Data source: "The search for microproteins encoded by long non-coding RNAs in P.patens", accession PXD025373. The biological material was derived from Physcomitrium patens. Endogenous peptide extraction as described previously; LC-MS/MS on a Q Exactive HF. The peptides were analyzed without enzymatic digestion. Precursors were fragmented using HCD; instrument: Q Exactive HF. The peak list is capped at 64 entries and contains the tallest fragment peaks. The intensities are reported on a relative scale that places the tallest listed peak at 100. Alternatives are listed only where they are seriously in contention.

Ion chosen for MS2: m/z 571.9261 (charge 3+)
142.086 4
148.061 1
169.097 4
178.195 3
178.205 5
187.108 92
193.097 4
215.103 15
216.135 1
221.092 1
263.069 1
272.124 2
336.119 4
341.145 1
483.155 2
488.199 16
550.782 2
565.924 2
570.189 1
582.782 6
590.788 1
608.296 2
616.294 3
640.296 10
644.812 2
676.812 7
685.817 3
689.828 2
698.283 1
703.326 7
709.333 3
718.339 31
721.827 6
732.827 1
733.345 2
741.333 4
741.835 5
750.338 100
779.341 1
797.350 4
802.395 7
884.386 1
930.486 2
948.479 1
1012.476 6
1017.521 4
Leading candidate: DVGYDM[Oxidation]SKVSKPAGDE, probability 99%
Modifications: oxidation on M6
Theoretical neutral mass: 1712.7563 Da
Precursor error: +0.1 ppm
Intensity explained: 88%
Bonds covered: 11 of 15
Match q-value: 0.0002
Source protein: Uncharacterized protein (PHYPA_012035, A9U2E8)
Precursor neutral mass: 1712.756 Da
Order not shown by the fragments: D1-V2, P12-D15
Annotated peaks:
148.06: y1 +E
488.20: y5
616.29: y6 +K
703.33: y7 +S
802.40: y8 +V
930.49: y9 +K
1017.52: y10 +S
582.78: y11++ +M[Oxidation]
640.30: y12++ +D
721.83: y13++ +Y
750.34: y14++ +G
215.10: b2 +DV
272.12: b3 +G
550.78: y11-CH4SO++
608.30: y12-CH4SO++
689.83: y13-CH4SO++
718.34: y14-CH4SO++
741.33: y14-H2O++
187.11: a2
565.92: precursor-H2O+++
169.10: int PA
193.10: int GY-CO
216.14: int SK
221.09: int GY
263.07: int DM[Oxidation]
336.12: int GYD
341.15: int PAGD
483.16: int GYDM[Oxidation]
741.84: y14-H2O++ isotope